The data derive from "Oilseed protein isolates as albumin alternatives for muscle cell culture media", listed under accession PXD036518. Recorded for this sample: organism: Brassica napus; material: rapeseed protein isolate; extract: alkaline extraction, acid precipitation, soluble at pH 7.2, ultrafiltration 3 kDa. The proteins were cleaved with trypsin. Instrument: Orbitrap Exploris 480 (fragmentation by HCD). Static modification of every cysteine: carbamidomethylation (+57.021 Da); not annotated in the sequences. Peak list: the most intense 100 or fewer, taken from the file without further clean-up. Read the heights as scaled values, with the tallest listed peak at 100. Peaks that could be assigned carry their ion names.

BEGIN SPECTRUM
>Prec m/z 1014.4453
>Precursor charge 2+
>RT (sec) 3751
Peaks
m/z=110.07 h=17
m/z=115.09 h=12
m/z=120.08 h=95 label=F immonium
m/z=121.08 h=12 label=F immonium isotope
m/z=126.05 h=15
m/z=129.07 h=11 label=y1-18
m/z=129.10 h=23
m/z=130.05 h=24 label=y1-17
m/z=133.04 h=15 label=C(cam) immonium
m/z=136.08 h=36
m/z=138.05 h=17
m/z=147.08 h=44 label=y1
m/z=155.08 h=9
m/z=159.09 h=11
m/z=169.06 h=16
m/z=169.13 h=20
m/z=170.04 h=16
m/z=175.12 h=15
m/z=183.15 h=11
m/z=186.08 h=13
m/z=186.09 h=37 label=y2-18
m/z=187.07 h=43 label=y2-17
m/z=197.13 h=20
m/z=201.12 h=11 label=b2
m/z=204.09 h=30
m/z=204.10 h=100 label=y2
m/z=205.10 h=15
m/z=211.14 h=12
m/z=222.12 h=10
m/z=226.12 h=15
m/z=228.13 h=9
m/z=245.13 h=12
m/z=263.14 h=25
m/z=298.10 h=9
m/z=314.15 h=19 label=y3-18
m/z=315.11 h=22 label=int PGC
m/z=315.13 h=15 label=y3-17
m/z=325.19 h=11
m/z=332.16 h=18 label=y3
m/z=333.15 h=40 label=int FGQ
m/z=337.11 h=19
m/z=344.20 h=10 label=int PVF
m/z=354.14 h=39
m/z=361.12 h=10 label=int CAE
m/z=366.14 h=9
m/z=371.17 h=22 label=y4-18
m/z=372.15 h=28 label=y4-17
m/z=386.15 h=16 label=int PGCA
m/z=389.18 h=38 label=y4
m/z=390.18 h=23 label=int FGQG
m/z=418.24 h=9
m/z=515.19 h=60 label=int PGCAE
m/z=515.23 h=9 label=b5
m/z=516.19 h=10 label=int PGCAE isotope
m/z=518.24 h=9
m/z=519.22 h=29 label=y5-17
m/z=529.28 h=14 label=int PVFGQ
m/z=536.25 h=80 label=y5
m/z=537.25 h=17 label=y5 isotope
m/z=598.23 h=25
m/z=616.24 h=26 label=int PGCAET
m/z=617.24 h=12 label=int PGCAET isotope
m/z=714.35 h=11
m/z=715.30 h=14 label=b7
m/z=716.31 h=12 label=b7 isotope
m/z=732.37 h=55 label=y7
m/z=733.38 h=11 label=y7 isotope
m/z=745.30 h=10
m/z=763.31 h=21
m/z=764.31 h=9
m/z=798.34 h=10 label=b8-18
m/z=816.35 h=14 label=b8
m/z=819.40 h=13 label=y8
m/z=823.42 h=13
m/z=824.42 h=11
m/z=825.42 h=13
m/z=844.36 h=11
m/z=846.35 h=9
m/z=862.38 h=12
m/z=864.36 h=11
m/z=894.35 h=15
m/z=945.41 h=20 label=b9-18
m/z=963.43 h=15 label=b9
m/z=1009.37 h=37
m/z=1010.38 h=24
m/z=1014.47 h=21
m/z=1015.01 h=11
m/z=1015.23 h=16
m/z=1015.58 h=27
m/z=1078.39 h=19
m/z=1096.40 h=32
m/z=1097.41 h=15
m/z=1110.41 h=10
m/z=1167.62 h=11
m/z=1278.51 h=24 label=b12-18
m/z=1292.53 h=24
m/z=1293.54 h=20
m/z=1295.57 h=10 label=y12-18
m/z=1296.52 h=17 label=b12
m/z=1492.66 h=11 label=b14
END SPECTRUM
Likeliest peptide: VTPGCAETFMDSPVFGQGQ
Probability: 99%
Modified residues: only the fixed ones; Matched intensity: 55%; Termini: one end was not made by the enzyme